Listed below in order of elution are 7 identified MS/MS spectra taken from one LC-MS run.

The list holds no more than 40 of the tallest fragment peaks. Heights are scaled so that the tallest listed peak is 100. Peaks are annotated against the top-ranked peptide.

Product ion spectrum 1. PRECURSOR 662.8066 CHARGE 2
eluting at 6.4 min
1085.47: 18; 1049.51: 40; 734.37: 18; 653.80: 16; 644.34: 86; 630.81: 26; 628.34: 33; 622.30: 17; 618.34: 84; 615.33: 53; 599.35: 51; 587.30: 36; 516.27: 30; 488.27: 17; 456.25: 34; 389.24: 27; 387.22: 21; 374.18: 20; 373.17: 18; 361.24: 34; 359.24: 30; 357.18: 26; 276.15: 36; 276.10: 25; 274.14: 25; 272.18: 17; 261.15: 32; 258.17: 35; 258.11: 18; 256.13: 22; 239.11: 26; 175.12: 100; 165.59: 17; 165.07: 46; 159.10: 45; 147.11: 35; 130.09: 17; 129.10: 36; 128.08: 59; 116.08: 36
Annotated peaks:
m/z 147.11: y1 +K
m/z 261.15: y2 +N
m/z 734.37: y6
m/z 1049.51: y9 +SDI
m/z 276.10: b2 +M(+15.99)Q
m/z 129.10: y1-H2O
m/z 130.09: y1-NH3
m/z 630.81: precursor-CH4SO 2+
m/z 653.80: precursor-H2O 2+
Potential peptides:
1. M(+15.99)QSDITEKDNK, probability 0.90
Chemical formula: C52H89N15O23S
Intensity explained: 18%

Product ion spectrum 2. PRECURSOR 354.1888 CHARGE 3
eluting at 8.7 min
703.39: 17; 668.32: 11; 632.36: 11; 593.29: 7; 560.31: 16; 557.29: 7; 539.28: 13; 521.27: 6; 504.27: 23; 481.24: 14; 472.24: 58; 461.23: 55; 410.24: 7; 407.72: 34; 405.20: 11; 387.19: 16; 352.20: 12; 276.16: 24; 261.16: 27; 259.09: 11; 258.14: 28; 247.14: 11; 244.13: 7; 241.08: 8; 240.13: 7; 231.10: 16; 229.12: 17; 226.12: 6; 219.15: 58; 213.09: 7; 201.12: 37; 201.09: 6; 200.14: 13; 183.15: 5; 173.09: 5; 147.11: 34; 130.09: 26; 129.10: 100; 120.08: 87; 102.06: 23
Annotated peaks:
m/z 147.11: y1 +K
m/z 276.16: y2 +E
m/z 405.20: y3 +E
m/z 504.27: y4 +V
m/z 632.36: y5 +K
m/z 703.39: y6 +A
m/z 352.20: y6 2+
m/z 481.24: y8 2+ +EE
m/z 229.12: b2 +VE
m/z 557.29: b5 +EAK
m/z 129.10: y1-H2O
m/z 130.09: y1-NH3
m/z 258.14: y2-H2O
m/z 387.19: y3-H2O
m/z 407.72: y7-H2O 2+
m/z 472.24: y8-H2O 2+
m/z 539.28: b5-H2O
m/z 201.12: a2
m/z 173.09: internal EA-CO
m/z 200.14: internal AK
m/z 201.09: internal EA
m/z 231.10: internal EE-CO
m/z 241.08: internal EE-H2O
m/z 259.09: internal EE
m/z 102.06: immonium E
Potential peptides:
1. VEEAKVEEK, probability 0.99
Chemical formula: C45H77N11O18
Intensity explained: 64%

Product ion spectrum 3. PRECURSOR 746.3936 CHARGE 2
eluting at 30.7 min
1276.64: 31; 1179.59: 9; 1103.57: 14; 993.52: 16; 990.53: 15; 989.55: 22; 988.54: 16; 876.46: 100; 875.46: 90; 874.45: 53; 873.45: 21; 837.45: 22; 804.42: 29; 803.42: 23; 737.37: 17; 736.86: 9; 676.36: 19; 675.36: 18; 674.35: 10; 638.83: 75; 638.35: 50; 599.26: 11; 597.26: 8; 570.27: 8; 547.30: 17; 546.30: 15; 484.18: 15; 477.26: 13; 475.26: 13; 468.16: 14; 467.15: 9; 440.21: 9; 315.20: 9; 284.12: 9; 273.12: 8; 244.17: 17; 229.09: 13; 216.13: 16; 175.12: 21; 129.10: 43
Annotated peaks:
m/z 244.17: y2 +PK
m/z 315.20: y3 +A
m/z 638.35: y6 +PPE
m/z 837.45: y8 +AQ
m/z 993.52: y10 +GV
m/z 1179.59: y12 +AD
m/z 1276.64: y13 +P
m/z 638.83: y13 2+
m/z 216.13: b2 +SK
m/z 129.10: y1-H2O
m/z 284.12: internal PAD
m/z 440.21: internal PADGV
Potential peptides:
1. SKPADGVAQPPEAPK, probability 0.99
Chemical formula: C65H106N18O22
Intensity explained: 33%

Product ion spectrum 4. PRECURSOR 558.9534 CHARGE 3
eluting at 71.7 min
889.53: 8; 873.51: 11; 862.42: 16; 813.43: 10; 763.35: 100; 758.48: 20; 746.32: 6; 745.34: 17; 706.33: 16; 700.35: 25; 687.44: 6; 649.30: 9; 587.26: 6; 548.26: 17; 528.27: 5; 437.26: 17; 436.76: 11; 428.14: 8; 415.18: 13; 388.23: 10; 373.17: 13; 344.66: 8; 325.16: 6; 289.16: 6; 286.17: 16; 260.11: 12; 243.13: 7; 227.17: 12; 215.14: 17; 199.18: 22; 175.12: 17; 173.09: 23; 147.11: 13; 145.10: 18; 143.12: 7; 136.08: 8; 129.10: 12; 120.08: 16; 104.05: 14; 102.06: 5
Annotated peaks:
m/z 175.12: y1 +R
m/z 289.16: y2 +N
m/z 388.23: y3 +V
m/z 548.26: y4 +C(+57.02)
m/z 649.30: y5 +T
m/z 325.16: y5 2+
m/z 706.33: y6 +G
m/z 763.35: y7 +G
m/z 862.42: y8 +V
m/z 173.09: b2 +TA
m/z 286.17: b3 +I
m/z 700.35: b7
m/z 813.43: b8 +I
m/z 344.66: y6-H2O 2+
m/z 745.34: y7-H2O
m/z 746.32: y7-NH3
m/z 373.17: y7-H2O 2+
m/z 145.10: a2
m/z 199.18: internal II-CO
m/z 215.14: internal IE-CO
m/z 227.17: internal II
m/z 243.13: internal IE
m/z 260.11: internal C(+57.02)V
m/z 415.18: internal IEGD
m/z 102.06: immonium E
Potential peptides:
1. TAIIEGDIVGGTC(+57.02)VNR, probability 0.99
Chemical formula: C69H119N21O25S
Intensity explained: 72%

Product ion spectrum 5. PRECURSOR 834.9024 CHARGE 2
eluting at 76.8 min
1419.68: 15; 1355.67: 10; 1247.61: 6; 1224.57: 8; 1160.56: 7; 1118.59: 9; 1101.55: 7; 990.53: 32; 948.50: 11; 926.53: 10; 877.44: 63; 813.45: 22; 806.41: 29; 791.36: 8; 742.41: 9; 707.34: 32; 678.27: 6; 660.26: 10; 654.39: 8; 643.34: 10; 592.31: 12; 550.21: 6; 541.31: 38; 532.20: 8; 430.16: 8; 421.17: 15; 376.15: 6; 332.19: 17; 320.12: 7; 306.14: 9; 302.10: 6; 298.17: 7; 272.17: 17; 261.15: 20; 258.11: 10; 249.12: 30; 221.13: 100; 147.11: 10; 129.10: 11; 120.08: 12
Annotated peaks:
m/z 272.17: y2 +PR
m/z 541.31: y5 +PTA
m/z 654.39: y6 +L
m/z 948.50: y8 +FM(+15.99)
m/z 1224.57: y10 +EM(+15.99)
m/z 298.17: b3-H2O
m/z 120.08: immonium F
Potential peptides:
1. LTTEEM(+15.99)FM(+15.99)LPTAPR, probability 0.90
Chemical formula: C72H117N17O24S2
Intensity explained: 15%

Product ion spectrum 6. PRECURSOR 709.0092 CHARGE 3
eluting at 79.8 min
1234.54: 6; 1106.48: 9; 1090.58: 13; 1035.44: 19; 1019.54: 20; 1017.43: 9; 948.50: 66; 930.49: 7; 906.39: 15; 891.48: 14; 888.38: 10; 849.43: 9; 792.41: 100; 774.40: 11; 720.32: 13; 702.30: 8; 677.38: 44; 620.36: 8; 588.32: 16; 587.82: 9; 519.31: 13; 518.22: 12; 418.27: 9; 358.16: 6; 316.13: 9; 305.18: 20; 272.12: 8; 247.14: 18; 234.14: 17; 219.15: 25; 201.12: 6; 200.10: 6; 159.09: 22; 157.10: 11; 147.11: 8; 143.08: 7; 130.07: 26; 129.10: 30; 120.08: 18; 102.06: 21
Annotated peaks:
m/z 147.11: y1 +K
m/z 234.14: y2 +S
m/z 305.18: y3 +A
m/z 418.27: y4 +L
m/z 519.31: y5 +T
m/z 620.36: y6 +T
m/z 677.38: y7 +G
m/z 792.41: y8 +D
m/z 891.48: y9 +V
m/z 948.50: y10 +G
m/z 1019.54: y11 +A
m/z 1090.58: y12 +A
m/z 247.14: b2 +VF
m/z 720.32: b6
m/z 906.39: b7 +W
m/z 1035.44: b8 +E
m/z 1106.48: b9 +A
m/z 1234.54: b11 +AG
m/z 129.10: y1-H2O
m/z 201.12: y4-NH3 2+
m/z 774.40: y8-H2O
m/z 930.49: y10-H2O
m/z 702.30: b6-H2O
m/z 1017.43: b8-H2O
m/z 219.15: a2
m/z 143.08: internal AA
m/z 157.10: internal GV
m/z 200.10: internal AAG
m/z 272.12: internal EAA
m/z 316.13: internal EW
m/z 102.06: immonium E
m/z 120.08: immonium F
m/z 159.09: immonium W
Potential peptides:
1. VFTQDEWEAAGVDGTTLASK, probability 0.99
Chemical formula: C93H141N23O34
Intensity explained: 88%

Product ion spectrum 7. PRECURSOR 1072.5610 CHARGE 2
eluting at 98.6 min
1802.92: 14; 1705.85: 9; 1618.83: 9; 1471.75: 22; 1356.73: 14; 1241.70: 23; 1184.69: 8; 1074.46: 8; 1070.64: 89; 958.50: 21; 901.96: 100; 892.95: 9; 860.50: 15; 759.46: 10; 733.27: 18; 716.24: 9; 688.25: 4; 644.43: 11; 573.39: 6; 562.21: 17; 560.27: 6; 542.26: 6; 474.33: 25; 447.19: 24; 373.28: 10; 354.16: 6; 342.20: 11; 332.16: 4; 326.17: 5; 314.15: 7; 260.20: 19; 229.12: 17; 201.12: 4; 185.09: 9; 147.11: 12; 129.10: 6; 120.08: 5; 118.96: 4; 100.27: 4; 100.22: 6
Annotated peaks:
m/z 147.11: y1 +K
m/z 260.20: y2 +L
m/z 373.28: y3 +L
m/z 474.33: y4 +T
m/z 573.39: y5 +V
m/z 644.43: y6 +A
m/z 759.46: y7 +D
m/z 860.50: y8 +T
m/z 1070.64: y10 +PL
m/z 1184.69: y11 +N
m/z 1241.70: y12 +G
m/z 1356.73: y13 +D
m/z 1471.75: y14 +D
m/z 1618.83: y15 +F
m/z 1705.85: y16 +S
m/z 901.96: y17 2+ +P
m/z 958.50: y18 2+ +L
m/z 229.12: b2 +LD
m/z 342.20: b3 +L
m/z 1074.46: b10
m/z 129.10: y1-H2O
m/z 892.95: y17-H2O 2+
m/z 201.12: a2
m/z 185.09: internal PS
m/z 314.15: internal PSF-H2O
m/z 326.17: internal DLP
m/z 332.16: internal PSF
m/z 447.19: internal PSFD
m/z 562.21: internal PSFDD
m/z 120.08: immonium F
Potential peptides:
1. LDLPSFDDGNPLTDAVTLLK, probability 0.99
Chemical formula: C96H154N22O33
Intensity explained: 87%

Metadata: Source species: Marchantia polymorpha. Sample conditions: run type: fraction series; material: thallus with rhizoids; pooled conditions: Tak-1, Tak-2, Mpfer-1, Mpmri-1; extract: strong cation exchange fractionation; fraction: SCX fraction 5. Enzyme: trypsin. Instrument and fragmentation method: Q Exactive Plus, HCD.